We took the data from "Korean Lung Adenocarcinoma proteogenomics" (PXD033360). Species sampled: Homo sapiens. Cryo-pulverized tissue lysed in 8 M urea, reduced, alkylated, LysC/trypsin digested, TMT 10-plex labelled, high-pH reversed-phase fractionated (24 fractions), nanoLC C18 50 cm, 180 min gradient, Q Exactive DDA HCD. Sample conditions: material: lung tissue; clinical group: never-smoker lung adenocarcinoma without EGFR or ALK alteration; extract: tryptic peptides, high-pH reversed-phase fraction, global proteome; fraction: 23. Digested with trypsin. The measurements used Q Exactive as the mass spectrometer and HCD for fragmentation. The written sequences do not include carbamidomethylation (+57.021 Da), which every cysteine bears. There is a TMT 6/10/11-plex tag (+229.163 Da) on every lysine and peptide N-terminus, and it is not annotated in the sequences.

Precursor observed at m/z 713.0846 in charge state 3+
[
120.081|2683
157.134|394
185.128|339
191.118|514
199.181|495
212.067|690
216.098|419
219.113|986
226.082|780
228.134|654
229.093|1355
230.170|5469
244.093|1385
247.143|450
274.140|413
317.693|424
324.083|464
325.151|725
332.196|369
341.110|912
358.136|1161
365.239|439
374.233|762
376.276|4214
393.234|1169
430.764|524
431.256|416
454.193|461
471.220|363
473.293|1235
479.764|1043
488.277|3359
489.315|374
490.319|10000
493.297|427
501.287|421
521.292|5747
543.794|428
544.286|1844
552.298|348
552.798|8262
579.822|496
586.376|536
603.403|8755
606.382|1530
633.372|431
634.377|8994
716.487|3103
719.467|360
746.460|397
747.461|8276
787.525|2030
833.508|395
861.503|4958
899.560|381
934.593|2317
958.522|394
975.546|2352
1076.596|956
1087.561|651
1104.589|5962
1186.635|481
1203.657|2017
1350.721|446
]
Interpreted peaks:
376.276: y1 +K
490.319: y2 +N
603.403: y3 +L
716.487: y4 +I
787.525: y5 +A
934.593: y6 +F
393.234: b1 +Y
521.292: b2 +Q
634.377: b3 +I
747.461: b4 +L
861.503: b5 +N
975.546: b6 +N
1104.589: b7 +E
1203.657: b8 +V
1350.721: b9 +F
473.293: y2-NH3
586.376: y3-NH3
958.522: b6-NH3
1087.561: b7-NH3
1186.635: b8-NH3
365.239: a1
493.297: a2
606.382: a3
719.467: a4
833.508: a5
1076.596: a7
157.134: int(AI-CO)
185.128: int(AI)
191.118: int(FA-CO)
216.098: int(NE-CO)
219.113: int(FA)
226.082: int(NE-H2O)
228.134: int(LN)
229.093: int(NN)
244.093: int(NE)
247.143: int(VF)
332.196: int(FAI)
358.136: int(NNE)
471.220: int(LNNE)
120.081: imm(F)
230.170: intact tag
Matches:
1. YQILNNEVFAILNK, firm
Molecular formula: C94[13C]8H163N21[15N]2O26; Intensity explained: 80%; Cleavages seen: 13 of 13; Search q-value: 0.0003; Order not fixed by the main ion series: none